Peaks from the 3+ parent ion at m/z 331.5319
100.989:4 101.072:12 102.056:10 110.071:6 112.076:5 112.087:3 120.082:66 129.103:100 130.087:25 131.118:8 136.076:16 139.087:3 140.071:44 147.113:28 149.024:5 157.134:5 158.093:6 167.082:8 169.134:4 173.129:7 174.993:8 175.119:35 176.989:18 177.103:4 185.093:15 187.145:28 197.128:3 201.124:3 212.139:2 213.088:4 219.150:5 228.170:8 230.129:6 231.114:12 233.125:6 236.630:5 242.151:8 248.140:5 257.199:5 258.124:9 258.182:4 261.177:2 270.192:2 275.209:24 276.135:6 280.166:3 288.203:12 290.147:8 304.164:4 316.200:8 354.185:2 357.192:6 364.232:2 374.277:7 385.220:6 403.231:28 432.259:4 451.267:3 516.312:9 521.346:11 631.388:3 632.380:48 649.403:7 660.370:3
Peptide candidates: {"ETIQFVKK": "confident"}
PTMs: none
Elemental formula: C46H77N11O13
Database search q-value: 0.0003
Source protein: IMP dehydrogenase (FUT82_03890, A0A0B7H1R5)
Order taken from the database: E1-I3
Assigned peaks: 147.113 (y1) | 275.209 (y2) | 374.277 (y3) | 521.346 (y4) | 261.177 (y4++) | 649.403 (y5) | 129.103 (y1-H2O) | 130.087 (y1-NH3) | 257.199 (y2-H2O) | 258.182 (y2-NH3) | 632.380 (y5-NH3) | 213.088 (b2-H2O) | 102.056 (a1) | 101.072 (immonium Q) | 120.082 (immonium F)

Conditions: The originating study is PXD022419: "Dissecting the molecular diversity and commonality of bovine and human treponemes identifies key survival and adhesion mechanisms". Conditions of this sample: material: cell pellet. Digestion: trypsin. Recorded on Q Exactive.